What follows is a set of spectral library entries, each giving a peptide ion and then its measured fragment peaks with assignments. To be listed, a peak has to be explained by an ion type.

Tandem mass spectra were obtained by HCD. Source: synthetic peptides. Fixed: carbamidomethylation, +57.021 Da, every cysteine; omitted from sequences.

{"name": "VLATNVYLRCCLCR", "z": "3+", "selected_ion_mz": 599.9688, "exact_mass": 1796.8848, "productMz": [793.373,185.165,757.855,849.915,213.160,707.331,784.868,784.368,650.308,175.119,1183.519,841.409,768.295,840.910,519.242,1020.448,287.135,284.196,136.076,185.129,216.097,318.123,907.368,462.698,157.133,386.201,269.125], "rel_int": [100,33,25,20,15,10,8,7,5,4,3,3,2,2,2,2,2,2,2,1,1,1,1,1,1,1,1], "ann": ["y12^2","a2","y11^2","y13^2","b2","y10^2","y12-H2O^2 M+1","y12-H2O^2","y9^2","y1","y8-NH3","y13-NH3^2","y5","y13-H2O^2","y7^2","y7-NH3","ATN internal","b3","immonium Y","LA internal","TN internal","y2-NH3","y6-NH3","y6^2","LA-CO internal","ATNV internal","ATN-H2O internal"]}
Confidence in the match: very strong, 99%

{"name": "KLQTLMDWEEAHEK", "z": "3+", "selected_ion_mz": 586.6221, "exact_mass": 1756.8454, "productMz": [159.092,413.214,129.102,742.336,613.294,484.252,584.377,110.071,830.444,338.146,267.109,467.188,471.293,724.326,258.145,343.197,453.282,276.156,566.366,595.283,1043.443,274.119,370.245,928.415,209.103,325.187,187.144,320.135,230.114,556.384,456.199,352.235,242.150,715.419,215.140,247.075,242.186,147.113,302.114,362.667,353.219,212.103,130.086,249.098,1174.482,395.203,224.176], "rel_int": [100,36,33,32,31,28,27,25,24,24,19,18,15,15,15,14,13,12,12,12,12,11,11,11,10,10,9,9,8,8,8,8,8,7,7,6,6,6,6,6,5,5,5,5,4,4,4], "ann": ["immonium W","y3","y1-H2O","y6","y5","y4","b5","immonium H","b7","EAH internal","HE internal","EEAH internal","b4","y6-H2O","y2-H2O","LQT internal","b4-H2O","y2","b5-H2O","y5-H2O","y8","DW-CO internal","b3","y7","AH internal","LQT-H2O internal","TL-CO internal","EAH-H2O internal","QT internal","a5","y7-NH3^2","b3-H2O","LQ internal","b6","TL internal","MD internal","b2","y1","DW internal","y6-H2O^2","b3-NH3","QT-H2O internal","y1-NH3","HE-H2O internal","y9","y3-H2O","b2-H2O"]}
Confidence in the match: very strong, 99%